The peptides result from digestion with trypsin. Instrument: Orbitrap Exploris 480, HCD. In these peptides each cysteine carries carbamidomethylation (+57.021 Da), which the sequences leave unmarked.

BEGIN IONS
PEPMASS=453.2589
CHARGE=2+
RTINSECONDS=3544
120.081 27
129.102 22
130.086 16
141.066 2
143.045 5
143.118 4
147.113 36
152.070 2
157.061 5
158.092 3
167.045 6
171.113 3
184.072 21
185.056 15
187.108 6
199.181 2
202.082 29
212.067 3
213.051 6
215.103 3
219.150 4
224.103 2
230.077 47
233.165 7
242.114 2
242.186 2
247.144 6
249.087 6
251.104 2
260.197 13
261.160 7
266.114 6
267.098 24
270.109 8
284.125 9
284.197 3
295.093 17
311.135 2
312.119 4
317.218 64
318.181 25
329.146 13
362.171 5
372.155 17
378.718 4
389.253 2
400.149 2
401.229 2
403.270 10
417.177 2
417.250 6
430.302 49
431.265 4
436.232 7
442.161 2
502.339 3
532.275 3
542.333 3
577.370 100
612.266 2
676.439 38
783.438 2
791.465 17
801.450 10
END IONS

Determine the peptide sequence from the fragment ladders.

Neutral mass 904.503 Da (precursor m/z 453.2589, 2+).

y fragments, read from the C-terminus, starting with one water and one proton (19.018):
y1 147.113: +128.095 = K
y2 260.197: +113.084 = L/I
y3 317.218: +57.021 = G
y4 430.302: +113.084 = L/I
y5 577.370: +147.068 = F
y6 676.439: +99.069 = V
y7 791.465: +115.026 = D
Difference between MH+ and the last y ion: 114.05 = N

Take a proton (1.007) as the start and read the b series from the N-terminus:
b2 230.077: +229.070 = a gap that could be D + N
b3 329.146: +99.069 = V

The sequence assigned to this spectrum is NDVFLGLK, and its computed mass is 904.502 Da. The masses do not tell L from I, so that choice is not read from the ladders.

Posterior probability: 99%
Peaks accounted for: 120.081 is imm(F), 129.102 is y1-H2O+, 130.086 is y1-NH3+, 143.118 is int(LG-CO), 147.113 is y1+, 171.113 is int(LG), 187.108 is int(DV-CO), 202.082 is a2+, 212.067 is b2-H2O+, 213.051 is b2-NH3+, 215.103 is int(DV), 219.150 is int(VF-CO), 230.077 is b2+, 233.165 is int(FL-CO), 242.186 is y2-H2O+, 247.144 is int(VF), 260.197 is y2+, 261.160 is int(FL), 284.197 is int(LGL), 311.135 is b3-H2O+, 312.119 is b3-NH3+, 317.218 is y3+, 318.181 is int(FLG), 329.146 is b3+, 362.171 is int(DVF), 417.250 is int(VFLG), 430.302 is y4+, 431.265 is int(FLGL), 577.370 is y5+, 676.439 is y6+, 791.465 is y7+